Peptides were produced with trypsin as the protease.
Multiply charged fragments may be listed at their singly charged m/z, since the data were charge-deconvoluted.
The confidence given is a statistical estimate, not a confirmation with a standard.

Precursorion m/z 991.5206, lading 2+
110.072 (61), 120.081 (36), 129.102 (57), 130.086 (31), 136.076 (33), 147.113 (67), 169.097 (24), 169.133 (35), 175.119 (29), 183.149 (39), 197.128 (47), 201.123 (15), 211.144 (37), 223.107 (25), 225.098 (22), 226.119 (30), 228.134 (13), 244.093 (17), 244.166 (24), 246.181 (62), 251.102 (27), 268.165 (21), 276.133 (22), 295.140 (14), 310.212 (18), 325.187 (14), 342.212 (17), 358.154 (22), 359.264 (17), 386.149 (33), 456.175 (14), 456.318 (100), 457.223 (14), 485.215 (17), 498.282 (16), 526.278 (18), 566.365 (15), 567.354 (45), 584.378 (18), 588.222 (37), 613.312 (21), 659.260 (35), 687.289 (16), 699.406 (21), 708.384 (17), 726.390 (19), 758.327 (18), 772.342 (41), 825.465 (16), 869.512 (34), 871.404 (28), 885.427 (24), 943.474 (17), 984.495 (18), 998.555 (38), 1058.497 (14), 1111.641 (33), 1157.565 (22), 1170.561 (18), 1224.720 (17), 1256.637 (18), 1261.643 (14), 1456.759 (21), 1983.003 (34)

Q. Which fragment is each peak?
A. {"147.113": "y1", "246.181": "y2", "359.264": "y3", "456.318": "y4", "584.378": "y5", "699.406": "y6", "869.512": "y8", "998.555": "y9", "1111.641": "y10", "1224.720": "y11", "197.128": "b2", "268.165": "b3", "325.187": "b4", "485.215": "b5", "687.289": "b6", "758.327": "b7", "871.404": "b8", "984.495": "b9", "1170.561": "b11", "129.102": "y1-H2O", "130.086": "y1-NH3", "567.354": "y5-NH3", "169.133": "a2", "457.223": "a5", "169.097": "int PA", "183.149": "int PI-CO", "211.144": "int PI", "226.119": "int QP", "244.093": "int DQ", "310.212": "int PIV", "386.149": "int PAGC(+57.02)", "588.222": "int PAGC(+57.02)W(+15.99)", "659.260": "int PAGC(+57.02)W(+15.99)A"}

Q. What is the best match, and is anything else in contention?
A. VPAGC(+57.02)W(+15.99)ALIEGIDQPIVK - 0.90

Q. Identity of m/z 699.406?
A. At m/z 699.406 the ion is y6, which denotes the last 6 residues (DQPIVK), charge 1+.

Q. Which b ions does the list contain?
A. b2, b3, b4, b5, b6, b7, b8, b9 and b11.